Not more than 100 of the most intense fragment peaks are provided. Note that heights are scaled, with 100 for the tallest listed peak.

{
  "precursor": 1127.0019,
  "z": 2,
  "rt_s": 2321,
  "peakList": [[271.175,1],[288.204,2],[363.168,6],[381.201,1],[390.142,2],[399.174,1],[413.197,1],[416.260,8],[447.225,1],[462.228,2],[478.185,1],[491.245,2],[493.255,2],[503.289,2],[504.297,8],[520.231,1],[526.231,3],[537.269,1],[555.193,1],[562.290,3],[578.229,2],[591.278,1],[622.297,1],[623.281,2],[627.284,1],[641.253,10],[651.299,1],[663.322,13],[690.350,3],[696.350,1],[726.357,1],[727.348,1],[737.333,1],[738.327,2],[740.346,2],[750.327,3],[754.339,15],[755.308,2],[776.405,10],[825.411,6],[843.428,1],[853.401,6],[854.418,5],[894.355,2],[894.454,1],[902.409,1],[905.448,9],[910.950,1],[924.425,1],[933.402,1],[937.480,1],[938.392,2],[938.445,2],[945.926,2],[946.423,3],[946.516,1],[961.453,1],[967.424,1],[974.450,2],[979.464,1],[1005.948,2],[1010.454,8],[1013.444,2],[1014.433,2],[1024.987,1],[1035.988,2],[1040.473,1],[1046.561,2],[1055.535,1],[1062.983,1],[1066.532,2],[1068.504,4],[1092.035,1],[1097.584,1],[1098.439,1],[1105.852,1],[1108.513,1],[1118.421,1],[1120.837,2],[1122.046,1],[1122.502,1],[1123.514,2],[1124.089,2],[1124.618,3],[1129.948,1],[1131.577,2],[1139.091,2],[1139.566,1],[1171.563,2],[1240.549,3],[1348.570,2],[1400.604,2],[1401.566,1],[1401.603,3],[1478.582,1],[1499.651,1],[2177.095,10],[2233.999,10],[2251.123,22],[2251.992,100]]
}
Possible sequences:
1. AYQYDIVC(+57.02)N(+0.98)GYELC(+57.02)SGAIR | 98%
PTMs: carbamidomethylation on C8, deamidation on N9 and carbamidomethylation on C14; Formula: C97H145N25O33S2; Monoisotopic mass: 2251.9878 Da; Precursor mass error: +0.6 ppm; Matched intensity: 31%; Cleavages seen: 13 of 18; Organism: Caulobacter vibrioides; Measured neutral mass: 2251.989 Da; Residues whose order the peaks leave open: A1-Q3, N9-G10, G16-A17, I18-R19
Identified fragments: 288.204 y2+, 416.260 y4+, 503.289 y5+, 663.322 y6+, 776.405 y7+, 905.448 y8+, 1068.504 y9+, 1240.549 y11+, 1400.604 y12+, 1499.651 y13+, 750.327 y13++, 945.926 y16++, 363.168 b3+, 526.231 b4+, 641.253 b5+, 754.339 b6+, 853.401 b7+, 1013.444 b8+, 1348.570 b11+, 271.175 y2-NH3+, 1108.513 y10-NH3+, 825.411 a7+, 491.245 int. YDIV, 946.423 y16++ M+1, 1401.603 y12+ M+1

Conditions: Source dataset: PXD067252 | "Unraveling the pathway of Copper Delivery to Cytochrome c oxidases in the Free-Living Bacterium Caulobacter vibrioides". The sample was prepared from Caulobacter vibrioides NA1000. Conditions of this sample: strain: NA1000; material: whole cells. The protease here was trypsin. Spectrometer: timsTOF Pro.